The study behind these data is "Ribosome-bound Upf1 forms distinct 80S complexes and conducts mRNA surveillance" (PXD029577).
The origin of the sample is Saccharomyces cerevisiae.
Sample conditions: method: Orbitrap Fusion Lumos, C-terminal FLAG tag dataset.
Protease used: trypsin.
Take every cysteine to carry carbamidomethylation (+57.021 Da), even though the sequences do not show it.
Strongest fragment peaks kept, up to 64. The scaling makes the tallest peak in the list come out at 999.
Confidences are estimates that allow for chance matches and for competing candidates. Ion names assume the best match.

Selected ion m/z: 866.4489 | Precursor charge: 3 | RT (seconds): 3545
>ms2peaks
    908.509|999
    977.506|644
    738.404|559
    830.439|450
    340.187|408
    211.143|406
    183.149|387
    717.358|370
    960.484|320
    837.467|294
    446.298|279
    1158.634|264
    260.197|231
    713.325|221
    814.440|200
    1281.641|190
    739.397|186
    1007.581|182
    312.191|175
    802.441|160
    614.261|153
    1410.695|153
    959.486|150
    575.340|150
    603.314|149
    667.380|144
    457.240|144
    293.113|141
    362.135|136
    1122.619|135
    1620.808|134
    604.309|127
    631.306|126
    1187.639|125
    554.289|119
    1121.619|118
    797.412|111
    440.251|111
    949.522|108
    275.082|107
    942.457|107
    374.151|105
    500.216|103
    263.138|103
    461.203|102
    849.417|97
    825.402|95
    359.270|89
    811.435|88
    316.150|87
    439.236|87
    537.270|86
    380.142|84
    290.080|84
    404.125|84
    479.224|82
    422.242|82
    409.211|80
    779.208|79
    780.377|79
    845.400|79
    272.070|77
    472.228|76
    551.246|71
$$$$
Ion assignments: {"y2": 260.20, "y3": 359.27, "y4": 446.30, "y5": 575.34, "y6": 738.40, "y7": 837.47, "y8": 908.51, "y9": 1007.58, "y10": 1121.62, "y11": 1281.64, "y12": 1410.70, "b5": 603.31, "b6": 717.36, "b7": 830.44, "b8": 977.51, "b10": 1187.64, "b4-H2O": 457.24, "b8-NH3": 960.48, "a7": 802.44, "PI-CO internal": 183.15, "PI internal": 211.14, "VY internal": 263.14, "EC-H2O internal": 272.07, "CN internal": 275.08, "EC internal": 290.08, "YE internal": 293.11, "PIT internal": 312.19, "ESV internal": 316.15, "PLE internal": 340.19, "CNV internal": 374.15, "ECN internal": 404.13, "PITQ internal": 440.25, "PLEC internal": 500.22, "PLECN internal": 614.26, "PITQNL internal": 667.38, "PLECNV internal": 713.33, "y10 M+1": 1122.62}
Rank 1: YPITQNLFPLECNVAVYESVLK
Estimated confidence: near certain
Formula: C120H185N27O35S | Calculated mass: 2596.3247 Da | Precursor error: +0.1 ppm | Explained intensity: 74% | Protein match: Midasin (MDN1, Q12019) | Protein positions: 2021-2042 | Organism: Saccharomyces cerevisiae | Neutral mass: 2596.325 Da | Order not fixed by the main ion series: Y1-Q5, P9-L10, L21-K22